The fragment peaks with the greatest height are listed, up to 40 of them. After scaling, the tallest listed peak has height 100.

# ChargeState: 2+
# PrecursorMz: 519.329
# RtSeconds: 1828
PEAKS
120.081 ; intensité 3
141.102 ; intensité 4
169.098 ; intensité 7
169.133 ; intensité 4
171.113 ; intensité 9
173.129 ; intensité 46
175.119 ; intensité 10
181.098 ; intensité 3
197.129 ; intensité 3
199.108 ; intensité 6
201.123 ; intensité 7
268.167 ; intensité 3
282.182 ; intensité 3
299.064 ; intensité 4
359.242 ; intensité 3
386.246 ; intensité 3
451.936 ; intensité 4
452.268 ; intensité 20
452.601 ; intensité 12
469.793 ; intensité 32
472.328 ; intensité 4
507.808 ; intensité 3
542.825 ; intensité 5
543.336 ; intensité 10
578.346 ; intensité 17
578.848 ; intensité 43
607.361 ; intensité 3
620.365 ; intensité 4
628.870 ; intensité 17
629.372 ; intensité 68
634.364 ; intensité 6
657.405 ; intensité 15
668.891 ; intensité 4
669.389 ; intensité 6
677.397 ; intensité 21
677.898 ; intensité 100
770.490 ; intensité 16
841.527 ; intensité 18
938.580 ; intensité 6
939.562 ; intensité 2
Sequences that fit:
- VPALNAIALR: firm
Monoisotopic mass: 1036.6393 Da
Share of listed intensity explained: 21%
Bond coverage: 7 of 9
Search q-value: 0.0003
Organism: Cellulophaga lytica
Measured neutral mass: 1036.643 Da
Specificity: one end was not made by the enzyme
Marked peaks: 169.133 a(2); 175.119 y(1); 197.129 b(2); 268.167 b(3); 282.182 int PAL; 359.242 y(3); 469.793 y(9)++; 472.328 y(4); 657.405 y(6); 770.490 y(7); 841.527 y(8); 938.580 y(9)

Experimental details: Species listed for the study: Cellulophaga lytica and Pseudosulfitobacter pseudonitzschiae. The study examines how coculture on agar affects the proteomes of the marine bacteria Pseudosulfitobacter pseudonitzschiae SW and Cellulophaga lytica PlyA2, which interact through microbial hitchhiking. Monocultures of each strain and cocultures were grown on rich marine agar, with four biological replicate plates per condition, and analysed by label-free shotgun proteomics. Conditions of this sample: material: cells from agar colonies; medium: RMAR agar (1.2% agar). Enzyme: trypsin. Fragmentation was carried out by HCD, with Orbitrap Exploris 480 as the instrument.